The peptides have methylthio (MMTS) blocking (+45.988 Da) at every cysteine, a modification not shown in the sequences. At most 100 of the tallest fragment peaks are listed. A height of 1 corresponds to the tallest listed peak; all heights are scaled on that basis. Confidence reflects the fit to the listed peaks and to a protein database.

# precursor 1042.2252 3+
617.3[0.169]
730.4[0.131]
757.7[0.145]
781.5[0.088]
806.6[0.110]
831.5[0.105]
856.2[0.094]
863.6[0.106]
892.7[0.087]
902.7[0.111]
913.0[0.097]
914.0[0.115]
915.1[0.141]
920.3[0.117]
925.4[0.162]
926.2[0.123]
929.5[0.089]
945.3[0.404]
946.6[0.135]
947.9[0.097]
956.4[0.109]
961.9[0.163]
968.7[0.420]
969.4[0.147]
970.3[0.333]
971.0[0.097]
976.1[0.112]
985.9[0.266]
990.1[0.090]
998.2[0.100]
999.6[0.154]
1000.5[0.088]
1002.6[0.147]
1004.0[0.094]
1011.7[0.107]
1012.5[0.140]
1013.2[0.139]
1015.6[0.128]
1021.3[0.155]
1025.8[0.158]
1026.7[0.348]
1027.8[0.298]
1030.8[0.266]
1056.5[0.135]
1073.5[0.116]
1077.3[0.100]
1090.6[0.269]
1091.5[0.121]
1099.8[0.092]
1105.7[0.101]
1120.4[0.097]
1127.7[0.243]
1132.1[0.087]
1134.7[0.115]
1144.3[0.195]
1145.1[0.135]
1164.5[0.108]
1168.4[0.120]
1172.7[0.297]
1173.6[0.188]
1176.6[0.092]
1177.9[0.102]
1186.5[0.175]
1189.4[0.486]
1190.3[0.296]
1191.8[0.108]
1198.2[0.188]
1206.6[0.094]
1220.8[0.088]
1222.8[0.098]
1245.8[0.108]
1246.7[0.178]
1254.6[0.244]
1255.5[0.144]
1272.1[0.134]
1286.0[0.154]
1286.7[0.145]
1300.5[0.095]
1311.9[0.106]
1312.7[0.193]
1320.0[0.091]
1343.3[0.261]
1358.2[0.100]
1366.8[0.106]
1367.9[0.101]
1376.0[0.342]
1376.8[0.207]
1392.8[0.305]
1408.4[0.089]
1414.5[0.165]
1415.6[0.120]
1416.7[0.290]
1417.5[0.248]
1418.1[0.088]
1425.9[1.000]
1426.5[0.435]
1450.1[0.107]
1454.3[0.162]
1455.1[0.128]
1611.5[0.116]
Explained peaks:
y6 617.3
y7 +I 730.4
y9 +SQ 945.3
y10 +Q 1073.5
y11 +L 1186.5
y12 +N 1300.5
y13 +N 1414.5
y18++ 968.7
y21++ +DHV 1144.3
y22++ +G 1172.7
y25++ +DIL 1343.3
y26++ +V 1392.8
b7 781.5
b11 1189.4
b12 +P 1286.7
b16++ 856.2
b17++ +N 913.0
b18++ +N 970.3
b19++ +L 1026.7
b22++ +QSQ 1198.2
b23++ +I 1254.6
b25++ +DQ 1376.0
b26++ +V 1425.9
b27++ +G 1454.3
b15++ or y15++ 806.6
b20++ or b10 1090.6
b11 iso1 1190.3
y13 iso1 1415.6
Call: INLVDILGDHVPPEVVNNLQSQIDQVGKA [99%]
Monoisotopic mass: 3123.6564 Da | Precursor mass error: -0.8 ppm | Explained intensity: 42% | Species: Bemisia tabaci | Neutral mass: 3123.654 Da | Termini: one end was not made by the enzyme

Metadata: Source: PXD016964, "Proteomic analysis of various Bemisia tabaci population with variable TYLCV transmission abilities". The biological source of the sample is Bemisia tabaci. The sample: material: whole adult insects; medium: cotton seedlings. Digestion protease: trypsin. The instrument was LTQ Orbitrap Velos. Expect fragment mass errors of up to 0.5 m/z.